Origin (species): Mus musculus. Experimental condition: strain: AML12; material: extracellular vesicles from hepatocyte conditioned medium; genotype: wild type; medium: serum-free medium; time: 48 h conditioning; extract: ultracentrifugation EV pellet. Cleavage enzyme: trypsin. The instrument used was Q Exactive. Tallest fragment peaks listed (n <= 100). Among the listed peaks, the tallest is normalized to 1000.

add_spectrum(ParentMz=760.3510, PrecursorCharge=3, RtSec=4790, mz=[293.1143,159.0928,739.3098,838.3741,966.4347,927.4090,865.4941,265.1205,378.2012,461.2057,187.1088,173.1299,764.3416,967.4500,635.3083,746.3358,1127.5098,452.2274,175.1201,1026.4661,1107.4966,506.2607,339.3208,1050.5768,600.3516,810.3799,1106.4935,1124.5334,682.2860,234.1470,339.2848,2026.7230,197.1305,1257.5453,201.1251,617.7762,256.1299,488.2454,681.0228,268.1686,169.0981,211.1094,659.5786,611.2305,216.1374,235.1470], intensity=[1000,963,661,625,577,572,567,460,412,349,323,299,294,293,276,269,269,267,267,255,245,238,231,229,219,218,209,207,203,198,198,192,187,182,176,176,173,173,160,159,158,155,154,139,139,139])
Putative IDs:
1. (+57.02)-VAHSDDGVQWTVYEEQGSSK (55%)
2. VAH(+57.02)SDDGVQWTVYEEQGSSK (15%)
Positional isomers that this scan does not fully resolve.
Precursor neutral mass: 2278.031 Da
Identified fragments, taking the likeliest candidate: imm. W (159.0928), internal TV-CO (173.1299), internal TV (201.1251), y2-H2O (216.1374), y2 (234.1470), internal YE-CO (265.1205), internal YE (293.1143), y4 (378.2012), b4 (452.2274), y5-H2O (488.2454), y5 (506.2607), y6 (635.3083), b6 (682.2860), b7 (739.3098), y7-H2O (746.3358), y7 (764.3416), a8 (810.3799), b8 (838.3741), y8 (927.4090), b9 (966.4347), y9 (1026.4661), y10 (1127.5098)